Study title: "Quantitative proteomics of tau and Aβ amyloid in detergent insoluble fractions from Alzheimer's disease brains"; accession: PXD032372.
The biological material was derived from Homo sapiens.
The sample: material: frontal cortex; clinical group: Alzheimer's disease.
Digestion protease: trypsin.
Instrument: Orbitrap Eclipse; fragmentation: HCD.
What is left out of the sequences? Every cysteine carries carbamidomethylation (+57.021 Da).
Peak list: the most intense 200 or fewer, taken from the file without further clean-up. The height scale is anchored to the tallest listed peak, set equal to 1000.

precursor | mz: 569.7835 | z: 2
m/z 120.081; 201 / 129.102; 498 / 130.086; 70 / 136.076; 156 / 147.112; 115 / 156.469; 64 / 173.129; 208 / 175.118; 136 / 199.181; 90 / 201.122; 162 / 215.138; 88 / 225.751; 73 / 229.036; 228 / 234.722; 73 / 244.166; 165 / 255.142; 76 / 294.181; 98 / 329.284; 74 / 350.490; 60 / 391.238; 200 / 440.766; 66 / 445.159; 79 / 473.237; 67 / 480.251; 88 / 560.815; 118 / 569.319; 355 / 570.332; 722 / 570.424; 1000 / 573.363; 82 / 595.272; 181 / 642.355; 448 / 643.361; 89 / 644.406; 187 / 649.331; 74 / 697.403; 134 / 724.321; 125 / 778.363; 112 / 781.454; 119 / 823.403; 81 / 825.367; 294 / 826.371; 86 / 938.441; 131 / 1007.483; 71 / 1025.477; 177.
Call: LSITEN(deam)GEFK
Confidence: firm
PTMs: deamidation on N6; Formula: C50H79N11O19; Calculated monoisotopic mass: 1137.5554 Da; Precursor error: -2.6 ppm; Matched intensity: 32%; Backbone bonds with an ion: 8 of 9; Protein match: Ras GTPase-activating protein nGAP (RASAL2, Q9UJF2); Protein positions: 1126-1135; Taxon: Homo sapiens; Observed mass: 1137.552 Da; Order not fixed by the main ion series: G7-E8
Interpreted peaks: 129.102 is y1-H2O+, 825.367 is y7+, 173.129 is a2+, 120.081 is immonium F, 595.272 is y5+, 1025.477 is y9+, 201.122 is b2+, 938.441 is y8+, 724.321 is y6+, 147.112 is y1+, 294.181 is y2+, 480.251 is y4+, 826.371 is y7+ 13C, 1007.483 is y9-H2O+, 130.086 is y1-NH3+